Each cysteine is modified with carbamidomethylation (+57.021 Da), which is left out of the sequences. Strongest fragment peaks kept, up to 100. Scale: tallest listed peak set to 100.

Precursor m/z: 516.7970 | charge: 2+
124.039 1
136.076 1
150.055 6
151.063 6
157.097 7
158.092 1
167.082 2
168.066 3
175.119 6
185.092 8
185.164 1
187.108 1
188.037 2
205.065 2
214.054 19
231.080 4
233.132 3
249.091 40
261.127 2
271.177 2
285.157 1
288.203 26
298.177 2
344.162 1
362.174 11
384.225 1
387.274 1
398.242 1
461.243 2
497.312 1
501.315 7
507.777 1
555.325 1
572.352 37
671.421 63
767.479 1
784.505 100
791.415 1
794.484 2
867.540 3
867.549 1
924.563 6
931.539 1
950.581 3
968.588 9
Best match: TM[Oxidation]IVANVLR (0.99)
PTMs: oxidation on M2
Chemical formula: C44H81N13O13S
Theoretical neutral mass: 1031.5798 Da
Mass error: -0.3 ppm
Intensity explained: 81%
Bonds covered: 8 of 8
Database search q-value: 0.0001
Residues the ladder does not order: none
Peak labels: 158.092 y(1)-NH3, 175.119 y(1), 185.092 b(2)-CH4SO, 231.080 b(2)-H2O, 233.132 internal M[Oxidation]I-CO, 249.091 b(2), 261.127 internal M[Oxidation]I, 271.177 y(2)-NH3, 285.157 internal VAN, 288.203 y(2), 298.177 b(3)-CH4SO, 344.162 b(3)-H2O, 362.174 b(3), 384.225 internal VANV, 387.274 y(3), 398.242 internal IVAN, 461.243 b(4), 501.315 y(4), 555.325 y(5)-NH3, 572.352 y(5), 671.421 y(6), 767.479 y(7)-NH3, 784.505 y(7), 794.484 b(8)-CH4SO, 867.540 y(8)-CH4SO, 931.539 y(8)

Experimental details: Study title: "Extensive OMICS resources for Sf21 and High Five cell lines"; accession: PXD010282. Species in the dataset: Spodoptera frugiperda and Trichoplusia ni. Sample details: strain: High Five; material: cells; extract: tryptic peptides, high pH reversed-phase prefractionated; method: MaxQuant Andromeda peak list, HCD FTMS. Peptides were generated by digestion with trypsin. The peak lists were processed by MaxQuant, which moves fragments of known charge to their 1+ m/z.